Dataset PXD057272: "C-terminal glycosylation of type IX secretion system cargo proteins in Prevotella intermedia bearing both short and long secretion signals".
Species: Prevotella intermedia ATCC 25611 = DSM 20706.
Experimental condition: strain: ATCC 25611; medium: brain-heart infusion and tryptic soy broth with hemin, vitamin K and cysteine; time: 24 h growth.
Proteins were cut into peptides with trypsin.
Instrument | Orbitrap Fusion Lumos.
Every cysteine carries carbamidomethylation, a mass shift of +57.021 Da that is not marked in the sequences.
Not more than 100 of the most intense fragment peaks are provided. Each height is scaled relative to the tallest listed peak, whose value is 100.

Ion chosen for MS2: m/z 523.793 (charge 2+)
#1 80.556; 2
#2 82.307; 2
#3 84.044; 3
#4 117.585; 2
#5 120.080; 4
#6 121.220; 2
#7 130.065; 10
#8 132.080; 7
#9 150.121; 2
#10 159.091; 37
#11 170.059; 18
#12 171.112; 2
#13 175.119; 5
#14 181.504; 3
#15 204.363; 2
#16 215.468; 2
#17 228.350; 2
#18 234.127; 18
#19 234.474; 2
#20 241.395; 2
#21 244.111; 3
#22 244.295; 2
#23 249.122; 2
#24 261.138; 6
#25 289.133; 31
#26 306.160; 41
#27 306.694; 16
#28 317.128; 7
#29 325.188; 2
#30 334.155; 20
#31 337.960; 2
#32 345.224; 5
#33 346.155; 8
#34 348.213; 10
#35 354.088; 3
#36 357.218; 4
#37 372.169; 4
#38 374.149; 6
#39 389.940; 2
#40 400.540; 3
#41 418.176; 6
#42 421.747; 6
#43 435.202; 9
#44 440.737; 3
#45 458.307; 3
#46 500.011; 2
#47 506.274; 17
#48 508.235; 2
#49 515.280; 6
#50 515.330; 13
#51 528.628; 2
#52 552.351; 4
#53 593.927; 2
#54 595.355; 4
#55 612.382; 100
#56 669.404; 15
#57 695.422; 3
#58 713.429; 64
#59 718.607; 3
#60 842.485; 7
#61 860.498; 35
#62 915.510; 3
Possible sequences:
* WFTPGLGLR (prob. 0.99)
Chemical formula: C51H75N13O11; Share of listed intensity explained: 65%; Bond coverage: 7 of 8; Observed mass: 1045.571 Da; Order not fixed by the main ion series: G7-L8
Peaks accounted for:
120.080,immonium F
159.091,immonium W
171.112,int GL
175.119,y_1+
249.122,int FT
306.160,a_2+
306.694,y_6++
325.188,int PGLG
334.155,b_2+
345.224,y_3+
348.213,y_7-H2O++
357.218,y_7++
421.747,y_8-H2O++
435.202,b_3+
458.307,y_4+
515.280,p-NH3++
515.330,y_5+
595.355,y_6-NH3+
612.382,y_6+
695.422,y_7-H2O+
713.429,y_7+
842.485,y_8-H2O+
860.498,y_8+